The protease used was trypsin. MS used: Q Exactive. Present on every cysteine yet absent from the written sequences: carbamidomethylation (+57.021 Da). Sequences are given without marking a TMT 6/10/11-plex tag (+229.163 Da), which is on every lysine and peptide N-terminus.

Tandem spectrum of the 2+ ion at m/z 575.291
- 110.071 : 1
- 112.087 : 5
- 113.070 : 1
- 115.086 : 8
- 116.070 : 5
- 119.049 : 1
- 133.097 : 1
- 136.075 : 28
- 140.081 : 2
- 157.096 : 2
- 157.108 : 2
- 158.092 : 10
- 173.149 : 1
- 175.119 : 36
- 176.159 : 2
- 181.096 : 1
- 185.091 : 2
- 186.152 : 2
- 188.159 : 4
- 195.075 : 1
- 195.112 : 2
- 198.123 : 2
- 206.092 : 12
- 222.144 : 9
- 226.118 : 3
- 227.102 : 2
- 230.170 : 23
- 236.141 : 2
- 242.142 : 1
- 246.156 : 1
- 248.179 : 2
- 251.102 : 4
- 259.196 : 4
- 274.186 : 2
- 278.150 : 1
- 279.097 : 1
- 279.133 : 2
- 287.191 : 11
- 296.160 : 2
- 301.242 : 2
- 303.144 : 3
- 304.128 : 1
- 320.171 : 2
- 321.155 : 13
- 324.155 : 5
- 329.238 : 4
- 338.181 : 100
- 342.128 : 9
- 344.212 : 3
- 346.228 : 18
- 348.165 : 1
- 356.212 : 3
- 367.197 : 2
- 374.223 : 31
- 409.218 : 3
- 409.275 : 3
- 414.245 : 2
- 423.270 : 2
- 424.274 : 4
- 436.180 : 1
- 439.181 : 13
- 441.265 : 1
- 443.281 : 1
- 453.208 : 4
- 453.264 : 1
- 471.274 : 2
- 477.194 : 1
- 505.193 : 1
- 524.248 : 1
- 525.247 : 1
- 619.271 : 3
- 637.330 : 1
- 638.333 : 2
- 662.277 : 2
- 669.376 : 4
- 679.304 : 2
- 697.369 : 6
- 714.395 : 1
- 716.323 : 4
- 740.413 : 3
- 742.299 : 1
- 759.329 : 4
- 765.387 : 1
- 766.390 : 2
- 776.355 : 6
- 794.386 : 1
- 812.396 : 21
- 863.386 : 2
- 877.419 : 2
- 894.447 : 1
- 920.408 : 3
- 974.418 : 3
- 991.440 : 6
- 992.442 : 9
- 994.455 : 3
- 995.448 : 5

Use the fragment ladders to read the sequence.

The precursor ion at m/z 575.291 carries charge 2+, so its neutral mass is 1148.567 Da.

Stepping through the y ions from the C-terminus, beginning from water plus a proton (19.018):
y1 175.119: +156.101 = R
y2 338.181: +163.062 = Y
y3 453.208: +115.027 = D
y5 679.304: +226.096 = a gap (could be E + P, in either order)
y6 776.355: +97.051 = P
y7 863.386: +87.031 = S
Remaining mass between the last y ion and MH+: 286.19 = G with the terminal +229.16

b series read N-terminus first; origin at a proton (1.007):
b1 287.191: +286.184 = G with the terminal +229.16
b2 374.223: +87.032 = S
b3 471.274: +97.051 = P
b5 697.369: +226.095 = a gap (could be E + P, in either order)
b6 812.396: +115.027 = D
MH+ - H2O - last b ion: 319.17 = a gap (could be R + Y, in either order)

What the steps support is GSP[gap 226.095]DYR; they leave the rest open.

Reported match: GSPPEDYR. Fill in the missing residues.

The gap of 226.095 is PE, calculated 226.095.
The whole peptide comes to 1148.566 Da, against 1148.567 measured.

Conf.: 99%
Ions assigned: {"y1+": 175.119, "y2+": 338.181, "y3+": 453.208, "y5+": 679.304, "y6+": 776.355, "y7+": 863.386, "b1+": 287.191, "b2+": 374.223, "b3+": 471.274, "b5+": 697.369, "b6+": 812.396, "y1-H2O+": 157.108, "y1-NH3+": 158.092, "y2-H2O+": 320.171, "y2-NH3+": 321.155, "y3-NH3+": 436.180, "y5-NH3+": 662.277, "y6-NH3+": 759.329, "b2-H2O+": 356.212, "b3-H2O+": 453.264, "b6-H2O+": 794.386, "a1+": 259.196, "a2+": 346.228, "a3+": 443.281, "a5+": 669.376, "internal SP-CO": 157.096, "internal SP": 185.091, "internal PP": 195.112, "internal PE": 227.102, "internal DY-CO": 251.102, "internal DY": 279.097, "internal PPE": 324.155, "internal PED": 342.128, "internal PPED": 439.181, "internal PEDY": 505.193, "imm R-NH3": 112.087, "imm Y": 136.075, "cleaved tag": 230.170}